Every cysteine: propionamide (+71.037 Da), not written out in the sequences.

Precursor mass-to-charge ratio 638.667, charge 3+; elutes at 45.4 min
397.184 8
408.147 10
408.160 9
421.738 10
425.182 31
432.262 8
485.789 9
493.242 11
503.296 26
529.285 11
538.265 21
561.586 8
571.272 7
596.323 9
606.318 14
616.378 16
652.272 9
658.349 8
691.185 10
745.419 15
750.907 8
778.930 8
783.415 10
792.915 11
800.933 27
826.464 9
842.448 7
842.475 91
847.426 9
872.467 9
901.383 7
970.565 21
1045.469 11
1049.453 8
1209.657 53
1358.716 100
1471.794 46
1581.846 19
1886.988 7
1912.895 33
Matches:
1) EGQQLMQEKPELAASVR, probability 99%
Mods: none
Molecular formula: C80H136N24O28S
Cleavages seen: 8 of 16
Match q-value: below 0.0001
Source protein: Spectrin beta chain, non-erythrocytic 4 (SPTBN4, Q9H254)
Residues: 1366-1382
Protein's organism: Homo sapiens
Observed mass: 1912.979 Da
Residues whose order the peaks leave open: E1-Q4, M6-E8, A14-R17
Ion assignments: 421.74: y8++ | 425.18: b4-H2O+ | 432.26: y4+ | 485.79: y9++ | 503.30: y5+ | 538.27: b5-H2O+ | 616.38: y6+ | 745.42: y7+ | 842.48: y8+ | 970.57: y9+ | 1209.66: y11-H2O+ | 1358.72: y12+ | 1471.79: y13+ | 1581.85: y14-H2O+

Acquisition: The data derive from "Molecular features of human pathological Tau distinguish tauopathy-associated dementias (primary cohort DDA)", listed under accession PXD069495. Species: Homo sapiens. Sample conditions: material: cerebral cortex; clinical group: Alzheimer disease; extract: sarkosyl-insoluble fraction. The peptides result from digestion with trypsin. Acquired on timsTOF Pro.